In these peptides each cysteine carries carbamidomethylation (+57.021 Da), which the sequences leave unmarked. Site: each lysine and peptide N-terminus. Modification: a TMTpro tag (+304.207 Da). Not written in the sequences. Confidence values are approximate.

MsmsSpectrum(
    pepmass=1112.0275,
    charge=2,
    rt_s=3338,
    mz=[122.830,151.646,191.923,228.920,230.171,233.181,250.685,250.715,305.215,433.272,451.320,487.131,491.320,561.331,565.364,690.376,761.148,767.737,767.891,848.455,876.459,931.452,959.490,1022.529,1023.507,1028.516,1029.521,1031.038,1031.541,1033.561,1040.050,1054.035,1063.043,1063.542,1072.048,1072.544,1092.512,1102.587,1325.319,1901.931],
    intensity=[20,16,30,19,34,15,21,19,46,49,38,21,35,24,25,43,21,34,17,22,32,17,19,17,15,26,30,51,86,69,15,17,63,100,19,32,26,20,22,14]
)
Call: QGAEWM(+15.99)S(+79.97)PNQENK
Confidence: 99%
Chemical formula: C79[13C]14H146N21[15N]4O33PS; Share of listed intensity explained: 46%; Cleavages seen: 7 of 12; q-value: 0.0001; Protein's organism: Mus musculus; Precursor neutral mass: 2222.040 Da; Order not shown by the fragments: G2-A3, M6-S7, P8-E11
Assignments:
  305.215 intact tag
  433.272 b1+
  451.320 y1+
  561.331 b3+
  565.364 y2+
  690.376 b4+
  848.455 a5+
  876.459 b5+
  959.490 b6-CH4SO+
  1033.561 y6+
  1063.043 parent-H3PO4++
  1063.542 parent-H3PO4++ isotope
  1092.512 b7-H3PO4+
  1102.587 y7-H3PO4+

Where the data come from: The sample derives from Mus musculus. The study characterises knock-in mice carrying a human autism-linked Dyrk1a frameshift mutation (I48K) and tests whether early chronic lithium treatment rescues their phenotypes. Whole-brain phospho-proteomes were compared between wild-type and mutant mice, vehicle- or lithium-treated, at postnatal day 21. Only two fraction runs are deposited, so each run likely holds several conditions. Sample details: material: whole brain; time: postnatal day 21; extract: phosphopeptide immunoaffinity enrichment. The proteins were cleaved with trypsin. Note that the data were acquired on Orbitrap Fusion with HCD fragmentation.